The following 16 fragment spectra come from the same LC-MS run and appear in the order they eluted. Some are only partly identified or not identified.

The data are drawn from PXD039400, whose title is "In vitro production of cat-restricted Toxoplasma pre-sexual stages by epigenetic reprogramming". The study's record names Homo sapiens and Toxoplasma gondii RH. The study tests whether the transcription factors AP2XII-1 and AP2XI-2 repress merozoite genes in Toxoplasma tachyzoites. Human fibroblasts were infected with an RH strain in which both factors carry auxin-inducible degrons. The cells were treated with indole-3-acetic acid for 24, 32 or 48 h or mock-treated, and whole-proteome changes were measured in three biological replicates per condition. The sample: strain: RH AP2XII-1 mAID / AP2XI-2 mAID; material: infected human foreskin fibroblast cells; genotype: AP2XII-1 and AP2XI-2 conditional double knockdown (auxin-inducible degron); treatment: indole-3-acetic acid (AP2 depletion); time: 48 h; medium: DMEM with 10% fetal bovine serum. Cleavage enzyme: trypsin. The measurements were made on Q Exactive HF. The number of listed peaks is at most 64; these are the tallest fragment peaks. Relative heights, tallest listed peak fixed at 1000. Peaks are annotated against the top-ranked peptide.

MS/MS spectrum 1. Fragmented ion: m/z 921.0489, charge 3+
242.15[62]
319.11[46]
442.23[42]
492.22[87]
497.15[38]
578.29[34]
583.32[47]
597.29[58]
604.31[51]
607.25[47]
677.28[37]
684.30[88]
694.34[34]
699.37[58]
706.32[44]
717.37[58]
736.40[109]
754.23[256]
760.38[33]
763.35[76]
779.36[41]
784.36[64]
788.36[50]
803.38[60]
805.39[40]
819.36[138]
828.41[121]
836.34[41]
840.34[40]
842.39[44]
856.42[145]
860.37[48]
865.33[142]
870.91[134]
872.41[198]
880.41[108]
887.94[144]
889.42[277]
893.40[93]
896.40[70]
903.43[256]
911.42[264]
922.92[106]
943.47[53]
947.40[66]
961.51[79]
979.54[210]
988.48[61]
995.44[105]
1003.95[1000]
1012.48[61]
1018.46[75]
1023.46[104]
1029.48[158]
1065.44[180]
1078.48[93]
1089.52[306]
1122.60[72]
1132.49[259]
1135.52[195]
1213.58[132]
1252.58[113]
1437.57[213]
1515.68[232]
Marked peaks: {"1003.95": "b17++", "1132.49": "b19++", "754.23": "y6+", "1515.68": "b13+", "1029.48": "b9+", "828.41": "b7+", "995.44": "b17-NH3++", "492.22": "int DYRG", "242.15": "b2+", "699.37": "b6+", "319.11": "y3-H2O+", "442.23": "b4+", "497.15": "y4+"}
Proposed peptides:
#1 IQAEKEENSLEEDYRGDPC(cam)C(cam)C(cam)GT isolated at M+1 90%

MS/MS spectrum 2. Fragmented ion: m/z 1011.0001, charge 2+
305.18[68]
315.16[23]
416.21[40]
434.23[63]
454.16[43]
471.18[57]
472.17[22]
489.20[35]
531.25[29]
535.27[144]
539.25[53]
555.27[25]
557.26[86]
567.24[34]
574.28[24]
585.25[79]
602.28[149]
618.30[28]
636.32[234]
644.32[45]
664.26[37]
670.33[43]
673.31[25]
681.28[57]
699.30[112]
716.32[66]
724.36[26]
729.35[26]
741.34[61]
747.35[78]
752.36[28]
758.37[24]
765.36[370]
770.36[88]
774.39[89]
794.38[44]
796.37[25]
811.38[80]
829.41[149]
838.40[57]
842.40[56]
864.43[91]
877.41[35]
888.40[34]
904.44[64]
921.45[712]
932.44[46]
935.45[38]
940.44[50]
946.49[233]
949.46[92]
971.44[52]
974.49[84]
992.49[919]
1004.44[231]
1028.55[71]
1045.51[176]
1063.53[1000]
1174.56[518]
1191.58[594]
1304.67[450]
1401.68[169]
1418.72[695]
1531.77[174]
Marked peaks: {"1063.53": "y11+", "992.49": "y10+", "921.45": "y9+", "1418.72": "y14+", "1191.58": "y12+", "1174.56": "y12-NH3+", "1304.67": "y13+", "765.36": "y7+", "636.32": "y6+", "1045.51": "y11-H2O+", "1401.68": "y14-NH3+", "602.28": "b6+", "829.41": "b8+", "535.27": "y5+", "699.30": "b7-NH3+", "864.43": "y8+", "974.49": "y10-H2O+", "585.25": "b6-NH3+", "747.35": "y7-H2O+", "305.18": "y3+", "716.32": "b7+", "434.23": "y4+", "471.18": "b5-H2O+", "940.44": "b9-NH3+", "416.21": "y4-H2O+", "489.20": "b5+", "618.30": "y6-H2O+", "574.28": "a6+", "472.17": "b5-NH3+"}
Proposed peptides:
#1 ADTSNLNLQAAGVETTETGK isolated at M+1 99%

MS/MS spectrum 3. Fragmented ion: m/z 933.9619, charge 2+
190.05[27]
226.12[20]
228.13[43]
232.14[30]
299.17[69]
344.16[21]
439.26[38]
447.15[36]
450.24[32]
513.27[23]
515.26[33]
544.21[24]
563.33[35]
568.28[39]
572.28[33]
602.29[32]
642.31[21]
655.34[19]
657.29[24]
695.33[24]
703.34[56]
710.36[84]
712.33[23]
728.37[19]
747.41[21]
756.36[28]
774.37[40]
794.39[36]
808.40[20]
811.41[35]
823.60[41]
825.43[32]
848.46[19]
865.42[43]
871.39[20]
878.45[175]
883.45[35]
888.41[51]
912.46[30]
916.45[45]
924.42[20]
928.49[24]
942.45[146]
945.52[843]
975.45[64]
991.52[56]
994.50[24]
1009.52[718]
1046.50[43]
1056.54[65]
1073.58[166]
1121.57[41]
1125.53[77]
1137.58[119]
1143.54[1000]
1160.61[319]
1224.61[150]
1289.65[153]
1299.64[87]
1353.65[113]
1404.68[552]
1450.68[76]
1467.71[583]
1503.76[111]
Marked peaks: {"945.52": "y8-CH4SO+", "1009.52": "y8+", "1404.68": "y12-CH4SO+", "1160.61": "y10-CH4SO+", "1073.58": "y9-CH4SO+", "1289.65": "y11-CH4SO+", "1224.61": "y10+", "1137.58": "y9+", "1353.65": "y11+", "710.36": "y5+", "1450.68": "y12-H2O+", "299.17": "b4+", "991.52": "y8-H2O+", "228.13": "b3+", "794.39": "y6-NH3+", "811.41": "y6+", "563.33": "y4+", "450.24": "y3+", "912.46": "y7+", "513.27": "b6+", "642.31": "b7+", "848.46": "y7-CH4SO+"}
Proposed peptides:
#1 GAVAVDESQPTTM(ox)LQFR isolated at M+1 99%

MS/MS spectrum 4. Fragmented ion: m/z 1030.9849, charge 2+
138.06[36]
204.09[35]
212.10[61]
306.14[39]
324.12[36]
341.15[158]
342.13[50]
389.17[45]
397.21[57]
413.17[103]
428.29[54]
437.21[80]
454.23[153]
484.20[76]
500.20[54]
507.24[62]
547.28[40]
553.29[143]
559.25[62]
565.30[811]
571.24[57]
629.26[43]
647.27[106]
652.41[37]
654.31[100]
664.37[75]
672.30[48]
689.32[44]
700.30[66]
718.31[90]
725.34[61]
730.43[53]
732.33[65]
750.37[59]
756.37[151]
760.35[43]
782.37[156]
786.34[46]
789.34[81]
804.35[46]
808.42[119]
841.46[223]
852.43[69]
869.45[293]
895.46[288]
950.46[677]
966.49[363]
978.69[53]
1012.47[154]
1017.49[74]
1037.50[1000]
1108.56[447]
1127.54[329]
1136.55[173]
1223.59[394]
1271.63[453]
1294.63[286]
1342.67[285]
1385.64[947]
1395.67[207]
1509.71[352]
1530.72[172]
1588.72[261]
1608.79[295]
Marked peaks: {"565.30": "y5+", "1271.63": "y13+", "1108.56": "y12+", "966.49": "y10+", "895.46": "y9+", "1342.67": "y14+", "808.42": "y8+", "647.27": "b6+", "413.17": "int PDEA", "789.34": "b8+", "484.20": "int PDEAA", "664.37": "y6+", "700.30": "b7-H2O+", "397.21": "y3+", "629.26": "b6-H2O+", "547.28": "y5-H2O+"}
Proposed peptides:
#1 FASPDEAAYAAASGSVPASYK isolated at M+1 99%

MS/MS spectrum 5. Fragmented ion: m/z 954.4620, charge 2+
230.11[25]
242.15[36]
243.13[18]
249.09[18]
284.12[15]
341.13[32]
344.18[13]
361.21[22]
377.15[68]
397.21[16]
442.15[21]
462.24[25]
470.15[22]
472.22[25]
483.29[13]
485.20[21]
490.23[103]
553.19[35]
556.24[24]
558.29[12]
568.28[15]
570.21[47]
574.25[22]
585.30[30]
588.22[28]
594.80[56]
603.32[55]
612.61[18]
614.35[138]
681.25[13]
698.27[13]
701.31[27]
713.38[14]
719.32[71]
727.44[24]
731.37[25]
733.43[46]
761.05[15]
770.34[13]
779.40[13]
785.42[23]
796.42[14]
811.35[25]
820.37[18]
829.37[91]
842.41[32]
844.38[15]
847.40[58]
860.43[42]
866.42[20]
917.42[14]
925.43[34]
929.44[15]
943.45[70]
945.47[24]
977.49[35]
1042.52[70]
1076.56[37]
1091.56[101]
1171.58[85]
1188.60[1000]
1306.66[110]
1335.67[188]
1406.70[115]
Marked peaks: {"1188.60": "b10+", "490.23": "b4+", "829.37": "y8-H2O+", "1171.58": "b10-NH3+", "719.32": "y7+", "943.45": "b8-H2O+", "1042.52": "b9-H2O+", "377.15": "b3+", "603.32": "b5+", "860.43": "b7+", "242.15": "y2-H2O+", "842.41": "b7-H2O+", "585.30": "b5-H2O+", "701.31": "y7-H2O+", "230.11": "int TQ", "462.24": "a4+", "731.37": "b6+", "472.22": "b4-H2O+", "361.21": "y3+", "243.13": "y2-NH3+", "249.09": "b2+", "929.44": "y9-NH3+", "796.42": "b7-CH4SO+", "713.38": "b6-H2O+", "344.18": "y3-NH3+", "483.29": "int QLLQ"}
Proposed peptides:
#1 TM(ox)QLLQETVQGN(deam)GETQL isolated at M+1 90%

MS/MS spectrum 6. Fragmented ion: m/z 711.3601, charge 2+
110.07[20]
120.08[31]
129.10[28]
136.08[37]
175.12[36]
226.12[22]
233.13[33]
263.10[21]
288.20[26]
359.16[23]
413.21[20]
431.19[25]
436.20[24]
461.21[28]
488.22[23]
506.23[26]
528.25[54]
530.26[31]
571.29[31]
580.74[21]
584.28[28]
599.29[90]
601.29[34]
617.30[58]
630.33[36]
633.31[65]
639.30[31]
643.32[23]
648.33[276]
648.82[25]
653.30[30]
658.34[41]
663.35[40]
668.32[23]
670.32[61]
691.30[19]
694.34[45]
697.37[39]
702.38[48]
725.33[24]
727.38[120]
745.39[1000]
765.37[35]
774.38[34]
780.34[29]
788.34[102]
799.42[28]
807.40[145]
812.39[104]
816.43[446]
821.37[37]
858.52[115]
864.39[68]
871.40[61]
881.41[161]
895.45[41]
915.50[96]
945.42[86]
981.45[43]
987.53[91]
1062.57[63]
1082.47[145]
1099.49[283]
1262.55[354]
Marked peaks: {"745.39": "y7+", "816.43": "y8+", "648.33": "y6+", "727.38": "y7-H2O+", "915.50": "y9+", "599.29": "int PPGFEA", "1062.57": "y10+", "528.25": "int PPGFE", "630.33": "y6-H2O+", "120.08": "immonium F", "129.10": "y1-H2O+", "506.23": "b5+", "431.19": "int PGFE", "488.22": "b5-H2O+", "359.16": "b4+", "226.12": "b3-H2O+", "263.10": "int DF"}
Proposed peptides:
#1 GSVDFVAPPGFEAK isolated at M+1 90%

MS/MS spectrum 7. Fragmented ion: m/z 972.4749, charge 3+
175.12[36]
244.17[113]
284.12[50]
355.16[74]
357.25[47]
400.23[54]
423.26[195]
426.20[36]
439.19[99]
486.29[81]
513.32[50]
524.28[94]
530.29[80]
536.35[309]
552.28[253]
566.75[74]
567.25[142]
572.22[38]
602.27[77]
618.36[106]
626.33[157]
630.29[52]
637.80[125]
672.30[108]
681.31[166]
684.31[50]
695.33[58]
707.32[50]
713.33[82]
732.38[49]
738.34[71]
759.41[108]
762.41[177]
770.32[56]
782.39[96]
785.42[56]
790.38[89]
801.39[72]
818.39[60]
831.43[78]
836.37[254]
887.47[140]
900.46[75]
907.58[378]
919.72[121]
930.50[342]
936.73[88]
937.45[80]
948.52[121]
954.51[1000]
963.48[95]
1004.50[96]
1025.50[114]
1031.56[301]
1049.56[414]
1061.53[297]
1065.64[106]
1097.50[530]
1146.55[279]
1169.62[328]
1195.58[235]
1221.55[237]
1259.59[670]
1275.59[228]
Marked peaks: {"1049.56": "b10+", "930.50": "b9-H2O+", "1031.56": "b10-H2O+", "1061.53": "y11+", "552.28": "b5+", "1221.55": "y12+", "762.41": "b7+", "887.47": "y9+", "948.52": "b9+", "244.17": "y2+", "759.41": "y7+", "439.19": "b4+", "524.28": "a5+", "831.43": "b8-H2O+", "355.16": "int PADA", "284.12": "int PAD", "357.25": "y3+", "426.20": "int PADAA"}
Proposed peptides:
#1 SVHDLPLSVTPADAAAM(ox)C(cam)SSGASESVLPK isolated at M+2 90%

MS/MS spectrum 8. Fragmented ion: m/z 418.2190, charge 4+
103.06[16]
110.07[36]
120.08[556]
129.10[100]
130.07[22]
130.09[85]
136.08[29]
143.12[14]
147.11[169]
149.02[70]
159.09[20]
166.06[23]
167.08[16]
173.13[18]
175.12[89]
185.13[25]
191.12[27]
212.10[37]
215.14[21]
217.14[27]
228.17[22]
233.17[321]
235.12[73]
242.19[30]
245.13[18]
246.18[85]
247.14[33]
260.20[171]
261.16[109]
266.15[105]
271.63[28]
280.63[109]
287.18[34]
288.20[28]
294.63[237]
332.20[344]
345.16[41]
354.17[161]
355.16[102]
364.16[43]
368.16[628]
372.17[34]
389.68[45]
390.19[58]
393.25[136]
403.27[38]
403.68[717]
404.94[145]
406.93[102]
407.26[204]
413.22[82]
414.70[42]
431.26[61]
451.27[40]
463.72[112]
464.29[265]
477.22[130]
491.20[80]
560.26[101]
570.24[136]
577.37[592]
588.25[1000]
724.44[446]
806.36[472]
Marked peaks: {"588.25": "b5+", "403.68": "b7++", "368.16": "b6++", "120.08": "immonium F", "806.36": "b7+", "233.17": "int FL-CO", "294.63": "b5++", "407.26": "y3+", "260.20": "y2+", "147.11": "y1+", "570.24": "b5-H2O+", "477.22": "b8++", "261.16": "int FL", "560.26": "a5+", "129.10": "y1-H2O+", "130.09": "y1-NH3+", "491.20": "int HESH", "235.12": "b2+", "364.16": "b3+", "212.10": "int PN", "110.07": "immonium H", "247.14": "int VF", "242.19": "y2-H2O+", "217.14": "int FP-CO", "245.13": "int FP"}
Proposed peptides:
#1 PHESHFAFPNVFLK 99%

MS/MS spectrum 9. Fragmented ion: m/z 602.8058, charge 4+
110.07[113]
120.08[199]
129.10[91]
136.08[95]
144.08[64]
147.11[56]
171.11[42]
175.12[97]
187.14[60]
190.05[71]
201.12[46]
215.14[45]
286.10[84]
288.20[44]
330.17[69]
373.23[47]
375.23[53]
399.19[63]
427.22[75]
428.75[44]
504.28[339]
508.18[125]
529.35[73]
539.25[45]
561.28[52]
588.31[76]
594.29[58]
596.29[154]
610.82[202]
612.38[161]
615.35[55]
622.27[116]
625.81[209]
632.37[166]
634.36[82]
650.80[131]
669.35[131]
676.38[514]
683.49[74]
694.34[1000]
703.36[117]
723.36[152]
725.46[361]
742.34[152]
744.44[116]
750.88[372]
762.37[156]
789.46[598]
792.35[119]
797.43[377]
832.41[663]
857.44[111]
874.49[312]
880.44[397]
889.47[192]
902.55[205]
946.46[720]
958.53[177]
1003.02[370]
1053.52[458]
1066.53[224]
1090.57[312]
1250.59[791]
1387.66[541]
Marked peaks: {"694.34": "y11++", "1250.59": "y10+", "946.46": "y15++", "832.41": "y13++", "1387.66": "y11+", "1053.52": "y17++", "880.44": "y14-NH3++", "750.88": "y12++", "504.28": "y4+", "1090.57": "y9+", "874.49": "y7+", "625.81": "y10++", "120.08": "immonium F", "632.37": "y5+", "703.36": "int PTLDLY", "110.07": "immonium H", "175.12": "y1+", "136.08": "immonium Y", "427.22": "int PTLD", "330.17": "int TLD", "187.14": "int TL-CO", "615.35": "y5-NH3+", "375.23": "y3+", "373.23": "y6++", "201.12": "int SL", "215.14": "int TL", "288.20": "y2+", "428.75": "y7-H2O++"}
Proposed peptides:
#1 FGPTLDLYLHC(cam)TDELKESLR isolated at M+1 99%

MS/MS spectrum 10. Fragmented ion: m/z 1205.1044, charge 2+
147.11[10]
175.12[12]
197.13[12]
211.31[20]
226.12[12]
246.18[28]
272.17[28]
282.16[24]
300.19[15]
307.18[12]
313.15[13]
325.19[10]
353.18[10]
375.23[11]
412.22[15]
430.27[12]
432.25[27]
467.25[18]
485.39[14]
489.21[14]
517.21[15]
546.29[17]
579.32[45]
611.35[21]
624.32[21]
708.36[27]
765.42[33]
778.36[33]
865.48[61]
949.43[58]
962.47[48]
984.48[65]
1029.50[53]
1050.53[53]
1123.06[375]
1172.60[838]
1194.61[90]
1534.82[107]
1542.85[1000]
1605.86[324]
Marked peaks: {"1172.60": "prec-CH4SO++", "1605.86": "y14+", "1534.82": "y13+", "1194.61": "y10+", "984.48": "y8+", "579.32": "y5+", "246.18": "y2+", "708.36": "y6+", "432.25": "y4+", "412.22": "b4+", "313.15": "int PQS", "197.13": "b2+", "307.18": "b3-H2O+", "375.23": "y3+", "325.19": "b3+", "147.11": "y1+"}
Proposed peptides:
#1 VPQSM(ox)EDAALRPIFEEFGEVK isolated at M+1 99%

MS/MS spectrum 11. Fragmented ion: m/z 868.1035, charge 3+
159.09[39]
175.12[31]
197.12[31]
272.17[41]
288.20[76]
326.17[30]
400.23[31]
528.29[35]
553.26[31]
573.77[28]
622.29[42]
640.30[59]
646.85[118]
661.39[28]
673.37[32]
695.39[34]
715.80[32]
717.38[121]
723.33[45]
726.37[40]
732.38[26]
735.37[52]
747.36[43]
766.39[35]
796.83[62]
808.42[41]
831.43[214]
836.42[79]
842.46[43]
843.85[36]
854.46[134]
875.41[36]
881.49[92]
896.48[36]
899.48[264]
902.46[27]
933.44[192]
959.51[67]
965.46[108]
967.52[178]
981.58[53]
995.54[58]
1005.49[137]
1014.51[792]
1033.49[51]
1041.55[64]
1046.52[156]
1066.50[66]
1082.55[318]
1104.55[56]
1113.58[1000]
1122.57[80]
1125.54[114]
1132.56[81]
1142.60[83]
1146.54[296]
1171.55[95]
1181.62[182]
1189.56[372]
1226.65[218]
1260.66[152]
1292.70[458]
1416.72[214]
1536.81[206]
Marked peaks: {"1113.58": "y9+", "1014.51": "y8+", "1189.56": "b12+", "899.48": "y7+", "1226.65": "y10+", "1005.49": "y18-H2O++", "1171.55": "b12-H2O+", "842.46": "y6+", "272.17": "y2+", "159.09": "immonium W", "695.39": "y5+", "673.37": "b6+", "175.12": "y1+"}
Proposed peptides:
#1 KM(ox)IQGVSDEGAGWIVN(deam)GFFLYPR isolated at M+1 60%

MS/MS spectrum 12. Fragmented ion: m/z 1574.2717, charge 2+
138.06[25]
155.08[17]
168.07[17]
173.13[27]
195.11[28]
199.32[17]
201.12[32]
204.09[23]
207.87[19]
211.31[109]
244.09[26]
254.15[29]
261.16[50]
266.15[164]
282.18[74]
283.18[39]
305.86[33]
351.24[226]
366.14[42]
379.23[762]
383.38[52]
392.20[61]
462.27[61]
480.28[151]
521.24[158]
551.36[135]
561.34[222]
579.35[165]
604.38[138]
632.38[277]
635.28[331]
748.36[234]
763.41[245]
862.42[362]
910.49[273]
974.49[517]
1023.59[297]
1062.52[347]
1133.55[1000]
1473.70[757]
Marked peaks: {"1133.55": "y10+", "379.23": "int PPAL", "862.42": "y7+", "1062.52": "y9+", "635.28": "y5+", "748.36": "y6+", "561.34": "b6-H2O+", "579.35": "b6+", "266.15": "int PPA", "521.24": "y4+", "551.36": "a6+", "282.18": "int PAL", "392.20": "y3+", "261.16": "y2+", "201.12": "b2+", "254.15": "int PGV", "173.13": "a2+"}
Proposed peptides:
#1 TVPPALPGVMFLSGGQSEEDASLNLNEMNK isolated at M+2 85%
#2 TVPPALPGVMFLSGGQ(deam)SEEDASLNLNEMNK isolated at M+1 5%
The 1 Da shift has two readings: isotope or deamidation.

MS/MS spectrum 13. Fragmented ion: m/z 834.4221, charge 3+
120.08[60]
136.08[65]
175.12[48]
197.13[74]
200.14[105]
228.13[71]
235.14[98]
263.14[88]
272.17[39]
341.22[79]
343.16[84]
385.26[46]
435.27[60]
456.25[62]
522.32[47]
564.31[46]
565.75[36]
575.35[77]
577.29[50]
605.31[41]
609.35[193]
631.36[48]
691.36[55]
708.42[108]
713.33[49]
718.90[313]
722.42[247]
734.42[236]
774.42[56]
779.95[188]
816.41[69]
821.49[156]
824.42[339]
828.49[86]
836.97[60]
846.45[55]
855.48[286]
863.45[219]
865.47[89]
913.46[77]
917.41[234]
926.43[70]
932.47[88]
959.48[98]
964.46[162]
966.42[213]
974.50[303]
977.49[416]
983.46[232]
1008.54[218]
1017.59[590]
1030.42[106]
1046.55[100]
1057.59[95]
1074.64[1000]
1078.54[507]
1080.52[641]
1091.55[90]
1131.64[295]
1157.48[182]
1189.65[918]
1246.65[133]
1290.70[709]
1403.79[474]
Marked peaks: {"1131.64": "y9+", "855.48": "y7+", "917.41": "y15-H2O++", "609.35": "y5+", "1246.65": "y10+", "708.42": "y6+", "200.14": "a2+", "341.22": "b3+", "228.13": "b2+", "926.43": "y15++", "136.08": "immonium Y", "120.08": "immonium F", "175.12": "y1+", "522.32": "y4+", "385.26": "y3+", "272.17": "y2+"}
Proposed peptides:
#1 NLIPVIQC(cam)DDSDLYFVSHLPR 99%

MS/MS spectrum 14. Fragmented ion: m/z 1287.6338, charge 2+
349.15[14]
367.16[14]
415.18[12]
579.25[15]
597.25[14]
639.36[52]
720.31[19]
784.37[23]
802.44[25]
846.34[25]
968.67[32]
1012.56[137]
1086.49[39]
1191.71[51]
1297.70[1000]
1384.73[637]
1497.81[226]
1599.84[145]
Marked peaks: {"1297.70": "y11+", "1384.73": "y12+", "1497.81": "y13+", "1012.56": "y8+", "639.36": "y5+", "846.34": "b9+", "802.44": "y6+", "367.16": "b4-H2O+", "597.25": "b6-H2O+"}
Proposed peptides:
#1 TEGPTESSGETLSPTSPLYAFFVR isolated at M+1 90%

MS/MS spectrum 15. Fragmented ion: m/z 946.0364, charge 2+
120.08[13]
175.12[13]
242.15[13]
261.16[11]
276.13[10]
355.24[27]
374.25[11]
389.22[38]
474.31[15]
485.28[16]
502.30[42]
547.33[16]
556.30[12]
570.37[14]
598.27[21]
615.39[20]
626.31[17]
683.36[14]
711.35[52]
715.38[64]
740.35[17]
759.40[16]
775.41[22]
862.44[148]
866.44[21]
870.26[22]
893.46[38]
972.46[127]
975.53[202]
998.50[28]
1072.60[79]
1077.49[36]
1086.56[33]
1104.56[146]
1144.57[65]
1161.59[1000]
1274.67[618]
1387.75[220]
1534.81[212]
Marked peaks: {"1161.59": "y11+", "1274.67": "y12+", "1387.75": "y13+", "1534.81": "y14+", "975.53": "y9+", "862.44": "y8+", "1104.56": "y10+", "1144.57": "y11-NH3+", "502.30": "b4+", "389.22": "int LQF", "1086.56": "y10-H2O+", "355.24": "b3+", "775.41": "y7+", "615.39": "b5+", "759.40": "y14-NH3++", "547.33": "y5+", "485.28": "b4-NH3+", "474.31": "a4+", "242.15": "int LQ", "175.12": "y1+", "120.08": "immonium F", "374.25": "int FLL", "261.16": "int FL", "276.13": "int QF"}
Proposed peptides:
#1 ILQFLLGELSNNATSLR isolated at M+2 99%

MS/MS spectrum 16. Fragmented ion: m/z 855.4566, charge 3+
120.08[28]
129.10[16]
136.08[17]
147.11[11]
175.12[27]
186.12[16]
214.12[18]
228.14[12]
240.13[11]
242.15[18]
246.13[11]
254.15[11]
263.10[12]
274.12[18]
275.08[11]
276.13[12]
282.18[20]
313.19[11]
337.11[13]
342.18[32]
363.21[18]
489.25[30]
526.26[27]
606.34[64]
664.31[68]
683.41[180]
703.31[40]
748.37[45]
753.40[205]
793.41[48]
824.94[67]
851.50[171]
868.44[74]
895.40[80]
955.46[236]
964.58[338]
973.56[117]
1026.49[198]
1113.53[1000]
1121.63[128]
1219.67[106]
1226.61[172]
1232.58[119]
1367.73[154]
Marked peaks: {"1113.53": "y10+", "964.58": "b10+", "955.46": "y8+", "753.40": "y6+", "1026.49": "y9+", "683.41": "b7+", "1226.61": "y11+", "851.50": "b9+", "868.44": "y7+", "606.34": "y5+", "120.08": "immonium F", "175.12": "y1+", "282.18": "int ALP", "242.15": "int ALG", "214.12": "int VN", "274.12": "int C(cam)L", "186.12": "int VN-CO", "263.10": "int DF", "276.13": "int QF", "275.08": "int NC(cam)", "246.13": "int C(cam)L-CO", "240.13": "b2-H2O+"}
Proposed peptides:
#1 KEALGALPAIVNC(cam)LSASDFGQFVR isolated at M+1 90%